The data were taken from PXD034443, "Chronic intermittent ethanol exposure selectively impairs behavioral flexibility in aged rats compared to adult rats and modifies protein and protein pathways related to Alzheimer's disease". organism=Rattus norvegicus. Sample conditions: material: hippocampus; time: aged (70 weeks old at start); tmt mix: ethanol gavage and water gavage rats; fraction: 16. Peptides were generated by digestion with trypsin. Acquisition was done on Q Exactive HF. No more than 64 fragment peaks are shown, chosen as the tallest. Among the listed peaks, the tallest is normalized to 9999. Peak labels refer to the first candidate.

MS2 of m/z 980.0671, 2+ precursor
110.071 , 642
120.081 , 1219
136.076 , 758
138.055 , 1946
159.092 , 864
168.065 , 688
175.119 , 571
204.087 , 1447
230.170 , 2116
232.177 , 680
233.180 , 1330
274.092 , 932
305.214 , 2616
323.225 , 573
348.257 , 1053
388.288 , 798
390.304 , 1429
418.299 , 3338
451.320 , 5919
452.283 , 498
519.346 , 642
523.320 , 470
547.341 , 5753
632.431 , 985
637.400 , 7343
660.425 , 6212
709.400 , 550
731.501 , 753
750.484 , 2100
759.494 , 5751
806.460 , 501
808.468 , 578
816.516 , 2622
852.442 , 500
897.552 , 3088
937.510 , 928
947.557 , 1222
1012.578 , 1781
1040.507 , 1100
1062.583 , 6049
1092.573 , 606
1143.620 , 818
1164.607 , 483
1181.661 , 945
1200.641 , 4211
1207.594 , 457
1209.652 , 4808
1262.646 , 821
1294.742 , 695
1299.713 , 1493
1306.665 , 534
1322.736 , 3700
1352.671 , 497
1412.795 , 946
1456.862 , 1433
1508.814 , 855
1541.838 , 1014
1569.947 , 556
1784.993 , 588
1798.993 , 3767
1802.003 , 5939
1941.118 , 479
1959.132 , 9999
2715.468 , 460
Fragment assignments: 1959.132 precursor | 637.400 y2 | 660.425 b3 | 1062.583 b7 | 451.320 y1 | 547.341 b2 | 759.494 b4 | 1209.652 b8 | 1200.641 y7 | 1322.736 b9 | 418.299 b1 | 897.552 y4 | 816.516 b5 | 305.214 tag ion | 750.484 y3 | 1012.578 y5 | 1299.713 y8 | 390.304 a1 | 947.557 b6 | 120.081 F immonium | 1541.838 y10 | 632.431 a3 | 1412.795 y9 | 1181.661 a8 | 159.092 W immonium | 1508.814 b10 | 1143.620 y6 | 731.501 a4 | 1294.742 a9 | 519.346 a2
Assignment: [TMTpro]-LELVGMDFIWK[TMTpro]
Probability correct: 0.99
PTMs: a TMTpro tag on the N-terminus and a TMTpro tag on K11 | Error: +0.0 ppm | Bonds covered: 10 of 10 | Precursor neutral mass: 1958.120 Da